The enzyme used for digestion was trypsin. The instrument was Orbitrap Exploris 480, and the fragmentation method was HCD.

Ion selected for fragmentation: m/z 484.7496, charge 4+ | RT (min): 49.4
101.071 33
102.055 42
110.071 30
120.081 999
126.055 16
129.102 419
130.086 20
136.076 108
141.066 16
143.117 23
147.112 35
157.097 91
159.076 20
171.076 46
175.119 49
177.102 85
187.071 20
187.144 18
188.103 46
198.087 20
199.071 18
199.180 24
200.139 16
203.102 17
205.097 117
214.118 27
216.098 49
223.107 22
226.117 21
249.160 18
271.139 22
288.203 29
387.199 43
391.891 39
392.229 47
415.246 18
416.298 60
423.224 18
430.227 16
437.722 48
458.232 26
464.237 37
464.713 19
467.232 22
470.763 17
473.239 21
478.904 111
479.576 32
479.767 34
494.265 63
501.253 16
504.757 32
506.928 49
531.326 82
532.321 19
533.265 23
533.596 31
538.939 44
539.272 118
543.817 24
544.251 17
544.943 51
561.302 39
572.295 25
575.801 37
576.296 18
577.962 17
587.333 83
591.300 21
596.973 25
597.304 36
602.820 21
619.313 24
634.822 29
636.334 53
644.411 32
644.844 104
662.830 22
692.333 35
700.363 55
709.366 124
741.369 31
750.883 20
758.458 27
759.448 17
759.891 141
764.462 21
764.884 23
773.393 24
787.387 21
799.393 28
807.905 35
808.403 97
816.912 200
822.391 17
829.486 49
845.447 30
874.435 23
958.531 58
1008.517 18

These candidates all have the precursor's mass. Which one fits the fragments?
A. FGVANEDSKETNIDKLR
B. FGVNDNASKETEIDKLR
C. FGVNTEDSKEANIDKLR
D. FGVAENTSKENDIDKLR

C. Matches (b and y ions) = 11 for A, 13 for B, 23 for C and 11 for D.

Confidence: near certain
Matched peaks: 102.055 [imm. E], 120.081 [imm. F], 129.102 [int GV-CO], 157.097 [int GV], 175.119 [y1], 177.102 [a2], 188.103 [int NT-CO], 198.087 [int NT-H2O], 200.139 [y3-NH3++], 205.097 [b2], 214.118 [int VN], 216.098 [int NT], 271.139 [int GVN], 288.203 [y2], 391.891 [y10+++], 392.229 [y10+++ iso1], 415.246 [y7++], 416.298 [y3], 430.227 [y11+++], 470.763 [y8-H2O++], 479.767 [y8++], 506.928 [y13+++], 531.326 [y4], 543.817 [y9++], 544.943 [y14+++], 577.962 [y15+++], 587.333 [y10++], 596.973 [y16+++], 597.304 [y16+++ iso1], 636.334 [y11-NH3++], 644.411 [y5], 644.844 [y11++], 700.363 [y12-H2O++], 709.366 [y12++], 750.883 [y13-H2O++], 758.458 [y6], 759.891 [y13++], 807.905 [y14-H2O++], 808.403 [y14-NH3++], 816.912 [y14++], 829.486 [y7], 958.531 [y8]